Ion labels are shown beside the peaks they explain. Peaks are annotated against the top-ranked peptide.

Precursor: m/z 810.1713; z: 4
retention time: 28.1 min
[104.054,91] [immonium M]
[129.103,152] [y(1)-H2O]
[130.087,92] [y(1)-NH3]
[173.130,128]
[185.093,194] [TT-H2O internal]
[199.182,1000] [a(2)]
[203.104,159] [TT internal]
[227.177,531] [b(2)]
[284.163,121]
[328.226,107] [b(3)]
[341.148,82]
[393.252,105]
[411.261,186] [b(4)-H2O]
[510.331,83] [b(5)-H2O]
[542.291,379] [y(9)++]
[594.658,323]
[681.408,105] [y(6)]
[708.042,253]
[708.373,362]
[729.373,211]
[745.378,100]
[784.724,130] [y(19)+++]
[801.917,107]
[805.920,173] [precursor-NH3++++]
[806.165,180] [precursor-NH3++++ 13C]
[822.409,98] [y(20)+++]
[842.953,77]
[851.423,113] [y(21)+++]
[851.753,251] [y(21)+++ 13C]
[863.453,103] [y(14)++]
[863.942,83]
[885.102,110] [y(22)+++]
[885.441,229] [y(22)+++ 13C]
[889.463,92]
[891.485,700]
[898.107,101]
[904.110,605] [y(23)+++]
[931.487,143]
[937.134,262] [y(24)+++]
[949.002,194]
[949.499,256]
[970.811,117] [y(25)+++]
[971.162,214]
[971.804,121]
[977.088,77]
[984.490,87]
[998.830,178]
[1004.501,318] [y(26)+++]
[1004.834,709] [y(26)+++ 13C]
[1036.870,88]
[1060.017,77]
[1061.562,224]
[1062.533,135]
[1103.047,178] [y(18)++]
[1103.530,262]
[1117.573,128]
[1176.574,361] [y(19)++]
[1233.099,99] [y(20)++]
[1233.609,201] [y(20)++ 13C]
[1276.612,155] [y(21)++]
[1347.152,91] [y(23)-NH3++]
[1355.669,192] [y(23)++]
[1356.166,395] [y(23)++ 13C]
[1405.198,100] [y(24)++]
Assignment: IITTVGTSIFSNYDNERKDMRDHLNGIK 90%
Elemental formula: C139H225N41O46S | Theoretical neutral mass: 3236.6248 Da | Error: +9.7 ppm | Explained intensity: 62% | Source protein: CRISPR-associated protein APE2256 (DEACI_0431, A0A8S0WQR9) | Location: 4-31 | Species: Acididesulfobacillus acetoxydans | Precursor neutral mass: 3236.656 Da

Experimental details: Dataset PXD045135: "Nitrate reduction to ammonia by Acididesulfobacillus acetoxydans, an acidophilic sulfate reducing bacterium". The origin of the sample is Acididesulfobacillus acetoxydans. Enzyme: trypsin. The measurements used Orbitrap Exploris 480 as the mass spectrometer and HCD for fragmentation.